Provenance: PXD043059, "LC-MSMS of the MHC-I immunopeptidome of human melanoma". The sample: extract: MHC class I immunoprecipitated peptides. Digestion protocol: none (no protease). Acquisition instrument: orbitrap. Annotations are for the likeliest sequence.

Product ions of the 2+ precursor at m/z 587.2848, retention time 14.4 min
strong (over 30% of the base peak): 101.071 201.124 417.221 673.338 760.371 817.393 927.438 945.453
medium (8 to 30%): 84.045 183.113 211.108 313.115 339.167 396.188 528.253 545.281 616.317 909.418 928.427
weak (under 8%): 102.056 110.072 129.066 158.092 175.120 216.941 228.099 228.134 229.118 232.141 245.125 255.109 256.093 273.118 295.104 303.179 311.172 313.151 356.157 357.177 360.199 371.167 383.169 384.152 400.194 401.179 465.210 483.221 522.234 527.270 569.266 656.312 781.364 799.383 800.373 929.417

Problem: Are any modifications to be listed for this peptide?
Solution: No, none to report.

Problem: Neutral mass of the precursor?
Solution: 1172.555 Da, obtained as 2 × (m/z − 1.00728).

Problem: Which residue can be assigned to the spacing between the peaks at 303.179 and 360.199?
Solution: Between the peaks lies a gap of 57.020, matching glycine (G), for which the residue mass is 57.021.

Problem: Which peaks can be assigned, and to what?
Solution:
- 175.120: y1 +R
- 232.141: y2 +G
- 303.179: y3 +A
- 360.199: y4 +G
- 417.221: y5 +G
- 545.281: y6 +Q
- 616.317: y7 +A
- 673.338: y8 +G
- 760.371: y9 +S
- 817.393: y10 +G
- 945.453: y11 +Q
- 229.118: b2 +EV
- 357.177: b3 +Q
- 158.092: y1-NH3
- 400.194: y5-NH3
- 528.253: y6-NH3
- 656.312: y8-NH3
- 799.383: y10-H2O
- 800.373: y10-NH3
- 927.438: y11-H2O
- 928.427: y11-NH3
- 211.108: b2-H2O
- 339.167: b3-H2O
- 396.188: b4-H2O
- 483.221: b5-H2O
- 102.056: a1
- 201.124: a2
- 129.066: internal-GA
- 228.134: internal-VQ
- 255.109: internal-QGS-H2O
- 273.118: internal-QGS
- 84.045: imm(E-H2O)
- 101.071: imm(Q)

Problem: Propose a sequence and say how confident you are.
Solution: EVQGSGAQGGAGR - 99%

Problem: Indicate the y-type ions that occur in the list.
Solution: y1, y2, y3, y4, y5, y6, y7, y8, y9, y10 and y11.